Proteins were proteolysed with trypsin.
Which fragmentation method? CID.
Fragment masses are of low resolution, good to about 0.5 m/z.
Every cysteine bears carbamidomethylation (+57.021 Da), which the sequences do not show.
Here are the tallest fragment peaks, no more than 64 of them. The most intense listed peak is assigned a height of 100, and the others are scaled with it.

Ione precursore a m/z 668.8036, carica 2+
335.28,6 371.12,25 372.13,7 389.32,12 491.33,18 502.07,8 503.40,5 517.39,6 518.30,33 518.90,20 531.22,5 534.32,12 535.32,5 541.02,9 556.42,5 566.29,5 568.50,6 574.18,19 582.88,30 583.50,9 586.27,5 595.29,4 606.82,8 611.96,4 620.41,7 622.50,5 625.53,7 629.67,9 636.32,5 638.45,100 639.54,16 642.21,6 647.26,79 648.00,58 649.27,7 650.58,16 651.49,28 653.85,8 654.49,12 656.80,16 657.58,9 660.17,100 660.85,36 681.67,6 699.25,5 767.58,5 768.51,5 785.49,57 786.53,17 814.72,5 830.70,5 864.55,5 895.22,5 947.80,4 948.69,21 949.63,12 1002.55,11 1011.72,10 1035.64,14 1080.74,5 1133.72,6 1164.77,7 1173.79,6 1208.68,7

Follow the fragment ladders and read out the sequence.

Precursor (2+) at m/z 668.8036: neutral mass 1335.593 Da.

Beginning at water plus a proton (19.018), read the y ions from the C-terminus:
y? 335.28: +316.26 = a gap that could be C(+57.02) + R
y? 491.33: +156.05 = R
y? 638.45: +147.12 = F
y? 785.49: +147.04 = F
y? 948.69: +163.20 = Y
y? 1035.64: +86.95 = S
y? 1164.77: +129.13 = E
Last y -> MH+ (whole peptide): 171.83 = a gap that could be A + T, or D + G

We read the b series from the N-terminus, starting from a proton (1.007):
b? 389.32: +388.31 = a gap (residues unknown)
b? 699.25: +309.93 = a gap that could be F + Y, or M(+15.99) + Y
b? 1002.55: +303.30 = a gap that could be F + R, or M(+15.99) + R
b? 1133.72: +131.17 = M
From the last b ion up to MH+ less water: 184.87 = a gap that could be A + N, or G + K/Q

These singly charged ions give only part of the sequence: [gap 171.83]ESYFFRM[gap 184.87].

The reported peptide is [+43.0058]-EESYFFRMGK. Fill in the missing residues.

[+43.0058]-E weighs 172.048, for the gap of 171.83.
GK weighs 185.116, for the gap of 184.87.
Total: 1335.592 Da calculated, 1335.593 Da from the precursor.

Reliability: 0.90
Explained peaks:
y(3) 335.28
y(4) 491.33
y(5) 638.45
y(6) 785.49
y(7) 948.69
y(8) 1035.64
y(8)^2 518.30
y(9) 1164.77
y(9)^2 582.88
b(3) 389.32
b(5) 699.25
b(7) 1002.55
b(8) 1133.72
y(5)-H2O 620.41
b(3)-H2O 371.12
b(4)-H2O 534.32
precursor-H2O^2 660.17
b(3)-H2O+i 372.13
y(5)+i 639.54
y(6)+i 786.53
y(7)+i 949.63